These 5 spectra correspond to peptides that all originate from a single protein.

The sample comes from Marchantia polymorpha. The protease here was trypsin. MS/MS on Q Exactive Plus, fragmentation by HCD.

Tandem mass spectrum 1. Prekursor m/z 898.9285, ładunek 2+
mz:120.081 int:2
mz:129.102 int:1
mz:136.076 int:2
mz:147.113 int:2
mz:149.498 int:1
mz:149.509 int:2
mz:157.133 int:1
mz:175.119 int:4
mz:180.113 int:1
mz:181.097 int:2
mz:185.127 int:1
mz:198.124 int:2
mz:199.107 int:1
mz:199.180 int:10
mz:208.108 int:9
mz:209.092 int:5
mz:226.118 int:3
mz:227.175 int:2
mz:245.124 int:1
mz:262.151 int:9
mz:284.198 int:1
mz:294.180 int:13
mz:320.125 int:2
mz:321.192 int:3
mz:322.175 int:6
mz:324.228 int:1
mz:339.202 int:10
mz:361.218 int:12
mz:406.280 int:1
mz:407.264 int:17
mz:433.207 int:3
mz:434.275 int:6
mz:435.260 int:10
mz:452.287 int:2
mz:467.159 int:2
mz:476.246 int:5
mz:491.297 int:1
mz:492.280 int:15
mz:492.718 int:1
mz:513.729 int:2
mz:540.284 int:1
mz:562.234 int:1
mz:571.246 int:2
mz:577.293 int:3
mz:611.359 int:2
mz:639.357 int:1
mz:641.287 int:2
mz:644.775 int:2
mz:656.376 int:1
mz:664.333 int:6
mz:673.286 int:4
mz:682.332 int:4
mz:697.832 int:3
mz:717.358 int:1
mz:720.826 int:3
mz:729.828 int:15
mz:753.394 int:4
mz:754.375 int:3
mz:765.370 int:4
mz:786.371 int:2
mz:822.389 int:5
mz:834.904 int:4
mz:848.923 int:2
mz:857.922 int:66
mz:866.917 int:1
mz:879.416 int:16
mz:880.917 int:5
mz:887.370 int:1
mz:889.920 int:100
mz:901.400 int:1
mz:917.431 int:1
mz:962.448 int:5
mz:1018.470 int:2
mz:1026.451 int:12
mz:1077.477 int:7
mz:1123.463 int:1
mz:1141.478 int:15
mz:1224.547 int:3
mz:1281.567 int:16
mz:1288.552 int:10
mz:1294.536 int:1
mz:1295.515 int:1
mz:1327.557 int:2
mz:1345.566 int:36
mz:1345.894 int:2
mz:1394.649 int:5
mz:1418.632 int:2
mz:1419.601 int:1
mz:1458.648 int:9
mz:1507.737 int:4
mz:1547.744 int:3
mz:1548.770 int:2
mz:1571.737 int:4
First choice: QPIIGFDM(+15.99)GGTSTDVSR (confident)
Fragment assignments:
imm F	120.081
y1	175.119
a2	198.124
int. II-CO	199.180
b2-H2O	208.108
b2-NH3	209.092
b2	226.118
int. II	227.175
y2-NH3	245.124
y2	262.151
int. IIG	284.198
int. GFD	320.125
b3-H2O	321.192
b3-NH3	322.175
int. PII	324.228
b3	339.202
y3	361.218
int. IGFD	433.207
b4-H2O	434.275
b4-NH3	435.260
b4	452.287
int. GFDM(+15.99)	467.159
y4	476.246
b5-H2O	491.297
b5-NH3	492.280
y10^2	513.729
y11-H2O^2	562.234
y11^2	571.246
y5	577.293
y13-CH4SO^2	641.287
y12^2	644.775
b6	656.376
y13^2	673.286
y14-CH4SO^2	697.832
y14-H2O^2	720.826
y14^2	729.828
b7-H2O	753.394
b7-NH3	754.375
y7	765.370
y15^2	786.371
y8	822.389
y16^2	834.904
y9	879.416
prec-H2O^2	889.920
y10-CH4SO	962.448
y10	1026.451
y11-CH4SO	1077.477
y11-H2O	1123.463
y11	1141.478
y12-CH4SO	1224.547
y13-CH4SO	1281.567
y12	1288.552
y13-H2O	1327.557
y13	1345.566
y14-CH4SO	1394.649
b14-H2O	1418.632
b14-NH3	1419.601
y14	1458.648
y15-CH4SO	1507.737
y15	1571.737

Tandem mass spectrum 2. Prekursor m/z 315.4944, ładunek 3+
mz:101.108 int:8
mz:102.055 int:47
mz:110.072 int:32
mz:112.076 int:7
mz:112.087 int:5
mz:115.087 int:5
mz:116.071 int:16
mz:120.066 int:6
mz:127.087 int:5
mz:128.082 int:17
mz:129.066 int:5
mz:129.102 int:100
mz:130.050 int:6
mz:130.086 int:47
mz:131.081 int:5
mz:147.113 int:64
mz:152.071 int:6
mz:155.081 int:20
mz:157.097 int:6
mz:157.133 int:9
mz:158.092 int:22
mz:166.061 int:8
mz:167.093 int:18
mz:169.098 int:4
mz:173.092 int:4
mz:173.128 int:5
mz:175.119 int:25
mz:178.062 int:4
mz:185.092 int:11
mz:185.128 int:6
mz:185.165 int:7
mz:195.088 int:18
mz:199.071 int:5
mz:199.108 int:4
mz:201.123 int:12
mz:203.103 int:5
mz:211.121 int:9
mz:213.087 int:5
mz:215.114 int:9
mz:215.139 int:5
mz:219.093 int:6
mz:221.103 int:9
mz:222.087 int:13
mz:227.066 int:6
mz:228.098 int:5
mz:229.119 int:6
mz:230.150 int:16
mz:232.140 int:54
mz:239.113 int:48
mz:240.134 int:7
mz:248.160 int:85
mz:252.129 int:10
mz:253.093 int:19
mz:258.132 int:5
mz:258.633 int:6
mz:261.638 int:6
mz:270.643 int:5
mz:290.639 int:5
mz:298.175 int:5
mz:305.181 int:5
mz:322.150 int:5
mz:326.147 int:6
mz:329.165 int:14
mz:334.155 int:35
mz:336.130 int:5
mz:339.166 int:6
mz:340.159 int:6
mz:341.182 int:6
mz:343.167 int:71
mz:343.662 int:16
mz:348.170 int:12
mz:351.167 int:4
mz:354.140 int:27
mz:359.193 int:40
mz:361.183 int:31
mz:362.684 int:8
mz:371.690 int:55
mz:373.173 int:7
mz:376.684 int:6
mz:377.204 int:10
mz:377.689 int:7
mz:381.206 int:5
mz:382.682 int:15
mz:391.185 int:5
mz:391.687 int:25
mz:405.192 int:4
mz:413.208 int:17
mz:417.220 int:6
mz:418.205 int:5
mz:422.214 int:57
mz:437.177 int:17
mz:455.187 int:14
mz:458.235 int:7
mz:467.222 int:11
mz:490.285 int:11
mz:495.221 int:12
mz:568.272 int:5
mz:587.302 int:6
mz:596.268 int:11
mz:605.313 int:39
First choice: TTHDLETK (confident)
Fragment assignments:
imm K	101.108
imm E	102.055
imm H	110.072
y2-NH3^2	116.071
y1-H2O	129.102
y1-NH3	130.086
y1	147.113
b2-H2O	185.092
b2	203.103
b4-H2O^2	219.093
b4^2	228.098
y2-H2O	230.150
y2	248.160
b3-H2O	322.150
int. THD-H2O	336.130
b3	340.159
int. THD	354.140
y3-H2O	359.193
y6-H2O^2	362.684
y6^2	371.690
y3	377.204
y7-H2O^2	413.208
y7^2	422.214
b4-H2O	437.177
b4	455.187
int. THDL	467.222
y4	490.285
int. HDLE	495.221
b5	568.272
y5-H2O	587.302
y5	605.313

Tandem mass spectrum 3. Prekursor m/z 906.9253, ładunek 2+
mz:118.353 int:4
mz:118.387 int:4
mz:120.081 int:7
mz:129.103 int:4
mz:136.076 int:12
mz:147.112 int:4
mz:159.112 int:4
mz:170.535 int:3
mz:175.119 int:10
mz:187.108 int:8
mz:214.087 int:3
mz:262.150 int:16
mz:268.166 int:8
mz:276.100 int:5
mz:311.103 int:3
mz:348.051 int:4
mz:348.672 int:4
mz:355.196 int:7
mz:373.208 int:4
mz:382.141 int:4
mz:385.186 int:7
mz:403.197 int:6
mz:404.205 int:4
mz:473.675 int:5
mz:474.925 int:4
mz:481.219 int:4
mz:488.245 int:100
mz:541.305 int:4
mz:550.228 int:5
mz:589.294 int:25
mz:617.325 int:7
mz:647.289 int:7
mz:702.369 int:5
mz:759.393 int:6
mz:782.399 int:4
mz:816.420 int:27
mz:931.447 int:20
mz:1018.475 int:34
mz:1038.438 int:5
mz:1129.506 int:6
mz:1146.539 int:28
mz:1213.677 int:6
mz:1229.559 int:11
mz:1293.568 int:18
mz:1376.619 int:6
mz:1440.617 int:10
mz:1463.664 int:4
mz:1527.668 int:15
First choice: VSVSFM(+15.99)QSDGGLTPESR (confident)
Fragment assignments:
imm F	120.081
a2	159.112
y1	175.119
b2	187.108
y2	262.150
b3-H2O	268.166
int. M(+15.99)Q	276.100
b4-H2O	355.196
b4	373.208
int. SFM(+15.99)	382.141
y4	488.245
y5	589.294
y12^2	647.289
y6	702.369
y7	759.393
y8	816.420
y9	931.447
y10	1018.475
y11-NH3	1129.506
y11	1146.539
y12	1293.568
y14-CH4SO	1463.664
y14	1527.668

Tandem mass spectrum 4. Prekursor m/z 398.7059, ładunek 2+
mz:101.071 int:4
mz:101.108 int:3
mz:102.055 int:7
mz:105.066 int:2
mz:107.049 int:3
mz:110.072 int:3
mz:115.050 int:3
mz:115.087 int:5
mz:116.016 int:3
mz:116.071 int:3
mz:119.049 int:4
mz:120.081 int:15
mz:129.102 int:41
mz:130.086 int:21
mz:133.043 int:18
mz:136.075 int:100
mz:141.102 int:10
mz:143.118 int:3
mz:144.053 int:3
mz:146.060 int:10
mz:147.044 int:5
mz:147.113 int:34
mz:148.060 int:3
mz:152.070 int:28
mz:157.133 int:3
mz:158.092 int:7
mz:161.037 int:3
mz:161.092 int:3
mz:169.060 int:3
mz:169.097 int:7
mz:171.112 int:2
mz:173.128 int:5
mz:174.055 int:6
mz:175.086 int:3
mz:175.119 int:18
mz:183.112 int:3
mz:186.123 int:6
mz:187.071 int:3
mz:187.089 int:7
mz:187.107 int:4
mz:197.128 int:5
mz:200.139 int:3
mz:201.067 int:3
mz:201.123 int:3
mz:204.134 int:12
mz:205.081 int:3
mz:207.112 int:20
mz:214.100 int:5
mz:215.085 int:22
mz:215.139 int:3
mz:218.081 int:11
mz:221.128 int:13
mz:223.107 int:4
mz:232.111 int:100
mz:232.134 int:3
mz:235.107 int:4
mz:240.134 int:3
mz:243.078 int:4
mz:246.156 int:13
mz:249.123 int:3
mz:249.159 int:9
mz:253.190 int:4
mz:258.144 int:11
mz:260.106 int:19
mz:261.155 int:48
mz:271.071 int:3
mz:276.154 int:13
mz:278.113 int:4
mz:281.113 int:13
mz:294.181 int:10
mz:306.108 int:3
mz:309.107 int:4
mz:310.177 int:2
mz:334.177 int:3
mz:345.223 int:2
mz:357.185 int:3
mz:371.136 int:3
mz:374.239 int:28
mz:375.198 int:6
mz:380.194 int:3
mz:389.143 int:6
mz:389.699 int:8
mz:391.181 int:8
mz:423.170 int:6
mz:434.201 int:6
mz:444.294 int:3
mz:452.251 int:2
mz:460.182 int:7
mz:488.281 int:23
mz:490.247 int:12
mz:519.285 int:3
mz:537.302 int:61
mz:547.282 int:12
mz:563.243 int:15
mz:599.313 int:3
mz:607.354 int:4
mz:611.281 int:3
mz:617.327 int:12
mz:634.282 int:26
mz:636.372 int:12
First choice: C(+57.02)VYLGGK (confident)
Fragment assignments:
imm K	101.108
int. GG	115.050
y1-H2O	129.102
y1-NH3	130.086
a1	133.043
imm Y	136.075
int. LG-CO	143.118
y1	147.113
int. LG	171.112
y2-H2O	186.123
y2-NH3	187.107
y2	204.134
a2	232.111
b2	260.106
y3	261.155
y6-NH3^2	310.177
int. YLG	334.177
y4	374.239
prec-H2O^2	389.699
b3	423.170
y5	537.302
y6	636.372

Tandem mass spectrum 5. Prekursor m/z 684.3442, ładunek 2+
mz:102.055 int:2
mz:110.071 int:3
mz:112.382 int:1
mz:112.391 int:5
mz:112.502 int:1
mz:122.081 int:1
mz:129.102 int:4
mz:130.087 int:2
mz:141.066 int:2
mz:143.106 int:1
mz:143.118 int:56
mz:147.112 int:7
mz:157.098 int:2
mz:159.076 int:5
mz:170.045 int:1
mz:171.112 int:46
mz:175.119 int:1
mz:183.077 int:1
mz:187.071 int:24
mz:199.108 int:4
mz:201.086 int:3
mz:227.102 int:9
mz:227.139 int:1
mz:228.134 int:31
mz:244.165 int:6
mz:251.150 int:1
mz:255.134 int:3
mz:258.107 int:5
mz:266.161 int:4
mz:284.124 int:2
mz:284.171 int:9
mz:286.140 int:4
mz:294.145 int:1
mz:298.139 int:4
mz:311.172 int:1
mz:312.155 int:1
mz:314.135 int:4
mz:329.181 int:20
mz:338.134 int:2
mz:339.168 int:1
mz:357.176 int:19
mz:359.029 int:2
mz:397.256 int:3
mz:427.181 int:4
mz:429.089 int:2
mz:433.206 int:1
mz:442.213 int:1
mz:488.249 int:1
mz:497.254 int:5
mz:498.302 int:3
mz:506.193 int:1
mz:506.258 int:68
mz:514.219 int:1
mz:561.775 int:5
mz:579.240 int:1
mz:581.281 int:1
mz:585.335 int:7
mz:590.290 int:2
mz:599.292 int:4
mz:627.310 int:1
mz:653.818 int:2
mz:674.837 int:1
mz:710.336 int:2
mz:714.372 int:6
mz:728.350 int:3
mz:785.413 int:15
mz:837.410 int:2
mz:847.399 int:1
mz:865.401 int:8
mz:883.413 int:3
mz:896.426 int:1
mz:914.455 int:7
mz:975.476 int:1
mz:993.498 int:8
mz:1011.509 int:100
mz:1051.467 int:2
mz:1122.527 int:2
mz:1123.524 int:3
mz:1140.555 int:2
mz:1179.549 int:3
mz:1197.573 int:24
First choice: AVGEPEAESTLHK (confident)
Fragment assignments:
imm E	102.055
imm H	110.071
y1-H2O	129.102
y1-NH3	130.087
a2	143.118
y1	147.112
int. VG	157.098
int. GE-CO	159.076
b2	171.112
int. EA-H2O	183.077
int. GE	187.071
int. EP-CO	199.108
int. EA	201.086
int. EP	227.102
b3	228.134
int. LH	251.150
y2-H2O	266.161
int. GEP	284.124
y2	284.171
int. VGE	286.140
int. PEA	298.139
a4	329.181
b4-H2O	339.168
b4	357.176
y3	397.256
int. EPEA	427.181
y9-H2O^2	497.254
y4	498.302
y9^2	506.258
y10-H2O^2	561.775
y5	585.335
y11-H2O^2	590.290
y11^2	599.292
y6	714.372
y7	785.413
y8	914.455
y9-H2O	993.498
y9	1011.509
y10-NH3	1123.524
y10	1140.555
y11	1197.573

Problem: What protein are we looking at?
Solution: 5-oxoprolinase (AXG93_4666s1210, A0A176W262).

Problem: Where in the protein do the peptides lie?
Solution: VSVSFMQSDGGLTPESR (274-290), TTHDLETK (311-318), QPIIGFDMGGTSTDVSR (319-335), AVGEPEAESTLHK (657-669), CVYLGGK (1245-1251).

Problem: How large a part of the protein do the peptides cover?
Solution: The sequence coverage is 62 of 1278 residues, equal to 5%.